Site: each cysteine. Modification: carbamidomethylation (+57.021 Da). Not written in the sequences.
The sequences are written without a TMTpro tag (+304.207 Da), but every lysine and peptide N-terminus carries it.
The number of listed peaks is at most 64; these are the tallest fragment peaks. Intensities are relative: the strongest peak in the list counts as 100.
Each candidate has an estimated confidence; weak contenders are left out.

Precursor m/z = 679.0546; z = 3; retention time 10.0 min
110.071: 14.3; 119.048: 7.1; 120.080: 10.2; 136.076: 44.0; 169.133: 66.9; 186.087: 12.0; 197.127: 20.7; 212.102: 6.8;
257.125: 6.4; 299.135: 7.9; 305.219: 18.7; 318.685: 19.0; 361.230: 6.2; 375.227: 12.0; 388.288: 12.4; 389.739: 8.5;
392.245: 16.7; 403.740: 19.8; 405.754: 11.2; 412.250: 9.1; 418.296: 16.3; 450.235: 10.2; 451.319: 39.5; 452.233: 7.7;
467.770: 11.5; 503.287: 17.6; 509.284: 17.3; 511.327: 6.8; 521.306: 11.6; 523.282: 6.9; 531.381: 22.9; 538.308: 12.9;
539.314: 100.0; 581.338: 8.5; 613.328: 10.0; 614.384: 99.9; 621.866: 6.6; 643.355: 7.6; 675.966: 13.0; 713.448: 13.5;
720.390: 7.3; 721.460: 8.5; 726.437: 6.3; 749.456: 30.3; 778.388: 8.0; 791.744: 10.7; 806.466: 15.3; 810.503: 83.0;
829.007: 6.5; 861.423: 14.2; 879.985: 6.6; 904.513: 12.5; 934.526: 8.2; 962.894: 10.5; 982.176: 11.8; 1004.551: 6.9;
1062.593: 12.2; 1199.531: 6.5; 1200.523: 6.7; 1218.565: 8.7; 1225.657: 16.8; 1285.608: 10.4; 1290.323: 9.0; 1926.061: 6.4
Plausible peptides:
#1 SFPLGQAGYPVYK	99%
Calculated monoisotopic mass: 2034.1435 Da; Error: -0.8 ppm; Protein: Proline dehydrogenase 1, mitochondrial (PRODH, O43272); Protein positions: 535-547; Species: Homo sapiens; Neutral mass: 2034.142 Da; Peptide ends: one end was not made by the enzyme
Interpreted peaks:
| m/z | ion |
|---|---|
| 451.32 | y1 |
| 614.38 | y2 |
| 713.45 | y3 |
| 810.50 | y4 |
| 405.75 | y4^2+ |
| 392.25 | b1 |
| 539.31 | b2 |
| 749.46 | b4 |
| 806.47 | b5 |
| 934.53 | b6 |
| 1062.59 | b8 |
| 1225.66 | b9 |
| 521.31 | b2-18 |
| 511.33 | a2 |
| 721.46 | a4 |
| 169.13 | internal PV-28 |
| 186.09 | internal GQ |
| 197.13 | internal PV |
| 257.13 | internal GQA |
| 120.08 | immonium F |
| 136.08 | immonium Y |

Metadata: Source organism: Homo sapiens. Sample details: run type: fraction series; material: spinal cord tissue; extract: high-pH reversed-phase peptide fraction; fraction: 28. The enzyme used for digestion was trypsin. Note that the data were acquired on Orbitrap Astral with HCD fragmentation.